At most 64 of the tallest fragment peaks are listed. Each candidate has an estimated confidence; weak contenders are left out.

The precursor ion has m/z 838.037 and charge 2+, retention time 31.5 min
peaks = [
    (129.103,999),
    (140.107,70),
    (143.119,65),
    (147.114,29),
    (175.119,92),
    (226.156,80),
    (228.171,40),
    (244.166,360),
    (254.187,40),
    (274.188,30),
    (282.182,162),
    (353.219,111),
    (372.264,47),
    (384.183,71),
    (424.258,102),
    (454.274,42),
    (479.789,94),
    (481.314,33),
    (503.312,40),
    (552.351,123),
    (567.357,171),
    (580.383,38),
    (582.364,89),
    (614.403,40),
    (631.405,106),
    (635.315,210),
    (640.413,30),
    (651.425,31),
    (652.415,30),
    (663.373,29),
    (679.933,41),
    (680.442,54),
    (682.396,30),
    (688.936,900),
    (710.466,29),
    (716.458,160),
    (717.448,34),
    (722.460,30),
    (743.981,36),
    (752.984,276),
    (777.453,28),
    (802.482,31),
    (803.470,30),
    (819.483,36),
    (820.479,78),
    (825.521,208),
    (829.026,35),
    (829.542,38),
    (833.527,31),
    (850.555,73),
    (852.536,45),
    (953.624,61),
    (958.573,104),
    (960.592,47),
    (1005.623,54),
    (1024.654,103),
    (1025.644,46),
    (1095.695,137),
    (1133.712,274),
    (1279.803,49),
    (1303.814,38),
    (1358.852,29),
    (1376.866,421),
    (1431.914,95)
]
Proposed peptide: AVKPK(prop)AAKPK(prop)TAKPK [0.85]
Chemical formula: C78H139N21O19
Share of listed intensity explained: 74%
From protein: Histone H1.4 (H1-4, P10412)
Measured neutral mass: 1674.059 Da
Residues whose order the peaks leave open: A1-V2, P9-A12
Fragment annotation:
ion	m/z
y1-H2O	129.103
y12++	688.936
y12	1376.866
y2	244.166
y13++	752.984
y7	825.521
b3-NH3	282.182
b13++	716.458
y10	1095.695
internal PK(prop)AAK	552.351
b7-NH3++	353.219
y11-H2O++	631.405
y9	1024.654
internal PK(prop)AA	424.258
b13	1431.914
internal PK(prop)TAK	582.364
y2-H2O	226.156
b8	850.555
a2	143.119
y8	953.624
y11	1279.803
y3	372.264
y12-H2O++	679.933
internal VK	228.171
b12	1303.814
b5	580.383
y13-H2O++	743.981
precursor-H2O++	829.026
internal KPK(prop)A	481.314
b8-NH3	833.527
b6	651.425
b12++	652.415
b7	722.460
y11++	640.413
y6-H2O	710.466
y12-H2O	1358.852
y1	147.114

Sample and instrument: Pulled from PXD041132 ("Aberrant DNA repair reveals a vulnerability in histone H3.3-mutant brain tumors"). The sample was obtained from Homo sapiens. The sample: strain: U2OS; material: cells (histone gel bands from total extract). The digestion used trypsin. These are HCD spectra acquired on Q Exactive HF.